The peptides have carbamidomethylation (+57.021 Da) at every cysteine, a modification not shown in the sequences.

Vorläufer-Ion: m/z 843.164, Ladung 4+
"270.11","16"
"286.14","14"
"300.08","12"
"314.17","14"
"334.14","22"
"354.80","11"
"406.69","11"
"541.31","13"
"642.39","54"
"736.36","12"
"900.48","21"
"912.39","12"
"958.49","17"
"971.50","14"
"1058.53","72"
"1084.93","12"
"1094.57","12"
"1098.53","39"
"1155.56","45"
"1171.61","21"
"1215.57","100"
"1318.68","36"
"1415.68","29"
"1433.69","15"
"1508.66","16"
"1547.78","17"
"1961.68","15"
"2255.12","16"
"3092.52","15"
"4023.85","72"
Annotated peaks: 642.39 y5, 900.48 y7, 971.50 y8, 1058.53 y9, 1171.61 y10, 1318.68 y11, 1547.78 y13, 958.49 y17 2+, 314.17 b3, 1098.53 b10, 1155.56 b11, 2255.12 y21-NH3, 270.11 internal GPD
Match: ALEAAIREDEGPDSPASLNDFLSAEEPELRK - strong
Matched intensity: 49% | Bonds covered: 11 of 30 | Species: Verticillium dahliae | Precursor neutral mass: 3368.627 Da | Stretches of unproven order: A1-E3, A4-E10, P12-S14, P15-L18, N19-D20, P27-K31

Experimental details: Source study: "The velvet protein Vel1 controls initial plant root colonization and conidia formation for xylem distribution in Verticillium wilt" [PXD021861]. organism=Verticillium dahliae JR2. Sample conditions: strain: JR2; material: mycelium; medium: potato dextrose medium; time: 72 h growth; extract: GFP-Trap affinity pull-down. Enzyme: trypsin. What were the spectra measured on? Q Exactive HF. The peak lists were processed by MaxQuant, which moves fragments of known charge to their 1+ m/z.